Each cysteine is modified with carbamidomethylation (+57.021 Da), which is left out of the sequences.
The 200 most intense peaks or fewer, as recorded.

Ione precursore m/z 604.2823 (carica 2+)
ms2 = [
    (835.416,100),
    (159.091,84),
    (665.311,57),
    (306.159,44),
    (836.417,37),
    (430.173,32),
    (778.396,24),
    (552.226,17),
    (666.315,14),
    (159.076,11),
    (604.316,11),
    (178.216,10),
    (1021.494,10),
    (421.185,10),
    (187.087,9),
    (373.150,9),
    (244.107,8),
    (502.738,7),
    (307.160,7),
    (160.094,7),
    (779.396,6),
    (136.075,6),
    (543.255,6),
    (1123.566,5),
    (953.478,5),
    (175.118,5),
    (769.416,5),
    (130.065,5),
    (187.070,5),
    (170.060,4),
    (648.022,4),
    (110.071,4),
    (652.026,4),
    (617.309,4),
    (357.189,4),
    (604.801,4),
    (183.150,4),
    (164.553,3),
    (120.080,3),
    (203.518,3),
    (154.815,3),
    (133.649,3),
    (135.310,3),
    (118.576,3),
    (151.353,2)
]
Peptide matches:
* DAWGILMDMR (confidence 99%)
Modifications: none | Formula: C52H82N14O15S2 | Monoisotopic mass: 1206.5525 Da | Error: -2.1 ppm | Matched intensity: 82% | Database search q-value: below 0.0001 | Protein match: Inward rectifier potassium channel 13 (KCNJ13, O60928) | Protein positions: 43-52 | Species: Homo sapiens | Precursor neutral mass: 1206.550 Da | Order not shown by the fragments: D1-A2
Annotated peaks:
| m/z | ion |
|---|---|
| 175.118 | y1+ |
| 306.159 | y2+ |
| 421.185 | y3+ |
| 552.226 | y4+ |
| 665.311 | y5+ |
| 778.396 | y6+ |
| 835.416 | y7+ |
| 1021.494 | y8+ |
| 187.070 | b2+ |
| 373.150 | b3+ |
| 430.173 | b4+ |
| 543.255 | b5+ |
| 502.738 | y8-NH3++ |
| 159.076 | a2+ |
| 244.107 | int WG |
| 357.189 | int WGI |
| 159.091 | immonium W |
| 160.094 | immonium W isotope |
| 307.160 | y2+ isotope |
| 666.315 | y5+ isotope |
| 779.396 | y6+ isotope |
| 836.417 | y7+ isotope |

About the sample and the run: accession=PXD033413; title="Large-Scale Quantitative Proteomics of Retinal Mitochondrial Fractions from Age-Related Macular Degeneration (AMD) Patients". organism=Homo sapiens. The sample: material: retinal pigment epithelium, organelle-enriched fraction; clinical group: early AMD (Minnesota Grading System stage 2). Protease: trypsin. Acquired on Orbitrap Fusion Lumos.